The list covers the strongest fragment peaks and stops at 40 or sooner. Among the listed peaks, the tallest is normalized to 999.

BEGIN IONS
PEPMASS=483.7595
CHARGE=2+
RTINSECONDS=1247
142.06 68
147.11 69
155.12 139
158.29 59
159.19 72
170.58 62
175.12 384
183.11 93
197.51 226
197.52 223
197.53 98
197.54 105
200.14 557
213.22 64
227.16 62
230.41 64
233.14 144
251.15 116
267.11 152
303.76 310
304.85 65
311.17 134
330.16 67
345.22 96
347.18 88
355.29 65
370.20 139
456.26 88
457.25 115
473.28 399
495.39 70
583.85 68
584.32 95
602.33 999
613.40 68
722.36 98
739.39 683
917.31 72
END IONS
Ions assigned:
175.12 y1
345.22 y3
473.28 y4
602.33 y5
739.39 y6
370.20 y6^2
456.26 y4-17
584.32 y5-18
722.36 y6-17
347.18 b3-18
200.14 a2
251.15 int(LH)
267.11 int(HE)
ID: NLHEQGLR
Reliability: high
PTMs: none
Elemental formula: C40H67N15O13
Calculated monoisotopic mass: 965.5043 Da
Error: +0.2 ppm
Matched intensity: 60%
Order not fixed by the main ion series: N1-L2, G6-L7

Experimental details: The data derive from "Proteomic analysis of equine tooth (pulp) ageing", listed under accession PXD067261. Taxonomy: Equus caballus. Sample conditions: material: dental pulp of cheek tooth; extract: guanidine hydrochloride extract. Proteins were digested with trypsin. MS instrument: Q Exactive HF.